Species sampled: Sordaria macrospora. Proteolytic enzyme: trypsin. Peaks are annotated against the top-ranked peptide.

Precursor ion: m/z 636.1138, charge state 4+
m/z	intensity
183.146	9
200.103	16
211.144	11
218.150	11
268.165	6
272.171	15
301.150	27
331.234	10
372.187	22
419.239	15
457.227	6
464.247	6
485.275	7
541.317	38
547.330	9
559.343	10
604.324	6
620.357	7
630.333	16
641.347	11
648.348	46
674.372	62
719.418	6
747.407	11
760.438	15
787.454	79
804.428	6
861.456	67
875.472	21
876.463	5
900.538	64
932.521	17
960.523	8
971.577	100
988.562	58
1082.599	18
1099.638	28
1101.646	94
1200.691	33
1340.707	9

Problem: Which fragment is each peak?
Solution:
272.17 y2 +PR
419.24 y3 +F
547.33 y4 +K
760.44 y6 +NV
875.47 y7 +D
988.56 y8 +L
1101.65 y9 +I
1200.69 y10 +V
648.35 b5
747.41 b6 +V
804.43 b7 +G
861.46 b8 +G
960.52 b9 +V
630.33 b5-H2O
719.42 a6
211.14 int. PL
268.17 int. GPL

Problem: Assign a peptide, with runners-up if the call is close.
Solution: IRYNTVGGVNGPLVILDNVKFPR
Certainty: very strong
Probably co-isolated: TAQALIDEVLAK, charge 2, m/z 636.37; its peaks: y2 218.15, b3 301.15, y3 331.23, b4 372.19, y5 559.34, y6 674.37, y7 787.45, y8 900.54, y9 971.58, y10 1099.64